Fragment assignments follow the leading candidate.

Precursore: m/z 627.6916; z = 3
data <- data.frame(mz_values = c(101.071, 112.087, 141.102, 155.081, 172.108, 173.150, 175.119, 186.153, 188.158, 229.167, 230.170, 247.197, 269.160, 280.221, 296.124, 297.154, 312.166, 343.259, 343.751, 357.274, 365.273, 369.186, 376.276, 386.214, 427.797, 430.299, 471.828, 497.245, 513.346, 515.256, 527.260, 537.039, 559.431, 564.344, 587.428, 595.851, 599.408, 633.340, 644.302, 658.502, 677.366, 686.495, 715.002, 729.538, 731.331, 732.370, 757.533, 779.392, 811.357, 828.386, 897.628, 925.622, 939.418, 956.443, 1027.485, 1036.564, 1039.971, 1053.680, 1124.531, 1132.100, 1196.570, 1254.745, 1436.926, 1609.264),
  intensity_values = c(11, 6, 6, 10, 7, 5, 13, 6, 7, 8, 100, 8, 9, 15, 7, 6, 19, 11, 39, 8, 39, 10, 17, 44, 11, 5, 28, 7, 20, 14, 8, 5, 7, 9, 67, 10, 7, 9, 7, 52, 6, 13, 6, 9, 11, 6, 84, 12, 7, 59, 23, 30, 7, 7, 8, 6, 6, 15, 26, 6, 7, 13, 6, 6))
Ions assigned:
m/z 101.071: imm(Q)
m/z 112.087: imm(R-NH3)
m/z 155.081: internal-GP
m/z 175.119: y_1
m/z 230.170: tag ion
m/z 297.154: internal-PAQ
m/z 312.166: y_3-NH3
m/z 343.751: b_2^2
m/z 369.186: y_4-NH3
m/z 386.214: y_4
m/z 427.797: b_4^2
m/z 497.245: y_5-H2O
m/z 515.256: y_5
m/z 559.431: a_1
m/z 587.428: b_1
m/z 644.302: y_6
m/z 658.502: a_2
m/z 686.495: b_2
m/z 729.538: a_3
m/z 731.331: y_7
m/z 757.533: b_3
m/z 811.357: y_8-NH3
m/z 828.386: y_8
m/z 897.628: a_5
m/z 925.622: b_5
m/z 939.418: y_9-NH3
m/z 956.443: y_9
m/z 1027.485: y_10
m/z 1053.680: b_6
m/z 1124.531: y_11
Call: (tmt)-K(tmt)VAPAQPSEEGPGR
Assignment confidence: near certain
PTMs: a TMT 6/10/11-plex tag on the N-terminus and a TMT 6/10/11-plex tag on K1
Formula: C76[13C]8H139N21[15N]2O25
Theoretical neutral mass: 1880.0522 Da
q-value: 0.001
Protein: Eukaryotic translation initiation factor 4B (EIF4B, P23588)
Taxon: Homo sapiens
Order not shown by the fragments: G11-G13

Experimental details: Material from Homo sapiens was analysed. Secretomes dried, processed by SP3, digested with trypsin/LysC, TMT-labelled, pooled, high-pH reversed-phase fractionated into 8 fractions; nanoLC C18 50 cm, DDA on Q Exactive Plus or Orbitrap Fusion Lumos. Recorded for this sample: material: secretome (cell culture supernatant). Proteolysis was carried out with trypsin.